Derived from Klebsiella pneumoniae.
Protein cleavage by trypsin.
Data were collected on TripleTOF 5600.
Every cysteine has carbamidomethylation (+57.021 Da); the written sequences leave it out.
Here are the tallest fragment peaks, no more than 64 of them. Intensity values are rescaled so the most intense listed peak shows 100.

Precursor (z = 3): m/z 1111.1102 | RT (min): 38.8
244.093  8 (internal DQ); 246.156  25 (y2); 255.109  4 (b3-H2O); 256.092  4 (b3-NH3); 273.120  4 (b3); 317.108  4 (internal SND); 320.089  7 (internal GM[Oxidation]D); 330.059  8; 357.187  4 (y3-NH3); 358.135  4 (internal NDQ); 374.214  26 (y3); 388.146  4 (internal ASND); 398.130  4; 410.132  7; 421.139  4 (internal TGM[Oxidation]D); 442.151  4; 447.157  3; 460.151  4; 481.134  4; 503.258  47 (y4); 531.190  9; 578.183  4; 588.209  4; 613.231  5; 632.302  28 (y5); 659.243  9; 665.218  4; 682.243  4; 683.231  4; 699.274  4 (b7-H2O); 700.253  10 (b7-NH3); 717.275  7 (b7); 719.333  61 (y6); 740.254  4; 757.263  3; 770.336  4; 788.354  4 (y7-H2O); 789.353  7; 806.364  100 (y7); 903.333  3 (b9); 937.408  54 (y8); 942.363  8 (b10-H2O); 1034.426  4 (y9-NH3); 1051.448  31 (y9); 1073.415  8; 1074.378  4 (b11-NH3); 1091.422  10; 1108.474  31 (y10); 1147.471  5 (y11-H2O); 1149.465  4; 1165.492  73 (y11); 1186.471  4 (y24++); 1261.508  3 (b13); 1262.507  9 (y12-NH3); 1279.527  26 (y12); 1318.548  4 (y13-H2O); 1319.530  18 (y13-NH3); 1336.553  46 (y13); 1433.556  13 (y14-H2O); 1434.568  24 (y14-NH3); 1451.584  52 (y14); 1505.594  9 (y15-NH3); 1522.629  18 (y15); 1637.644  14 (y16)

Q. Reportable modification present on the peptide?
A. Yes, oxidation on M18 and deamidation on N21.

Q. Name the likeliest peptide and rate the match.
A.
1) NASNDQSGEGMLGAGTGM[Oxidation]DAN[Deamidated]GNGGNMSSEEQAR (high)